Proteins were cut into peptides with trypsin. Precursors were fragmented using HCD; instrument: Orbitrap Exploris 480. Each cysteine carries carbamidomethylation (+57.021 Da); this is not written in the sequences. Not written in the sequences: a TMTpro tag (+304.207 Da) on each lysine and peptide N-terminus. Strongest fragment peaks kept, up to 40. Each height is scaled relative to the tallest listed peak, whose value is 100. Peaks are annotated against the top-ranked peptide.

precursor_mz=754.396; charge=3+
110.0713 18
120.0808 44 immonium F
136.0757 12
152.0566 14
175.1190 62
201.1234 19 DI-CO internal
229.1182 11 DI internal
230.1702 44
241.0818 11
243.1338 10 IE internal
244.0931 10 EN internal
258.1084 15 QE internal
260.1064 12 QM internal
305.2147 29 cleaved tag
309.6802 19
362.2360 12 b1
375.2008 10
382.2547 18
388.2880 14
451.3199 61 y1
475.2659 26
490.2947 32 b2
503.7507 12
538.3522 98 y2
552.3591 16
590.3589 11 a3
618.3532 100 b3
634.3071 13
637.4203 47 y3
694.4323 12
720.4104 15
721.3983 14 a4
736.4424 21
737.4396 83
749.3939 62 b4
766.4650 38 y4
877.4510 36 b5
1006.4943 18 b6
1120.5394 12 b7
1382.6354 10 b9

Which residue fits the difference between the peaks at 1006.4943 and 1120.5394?
Observed 114.0451, residue mass 114.0429, matched to asparagine (N).

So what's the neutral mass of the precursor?
With 1.00728 as the proton mass, (m/z − 1.00728) × 3 = 2260.166 Da.

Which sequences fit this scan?
GQQMQENFDIEVSK, 99%

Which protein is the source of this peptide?
Phospholipase DDHD1 (DDHD1, Q8NEL9), residues 318 to 331.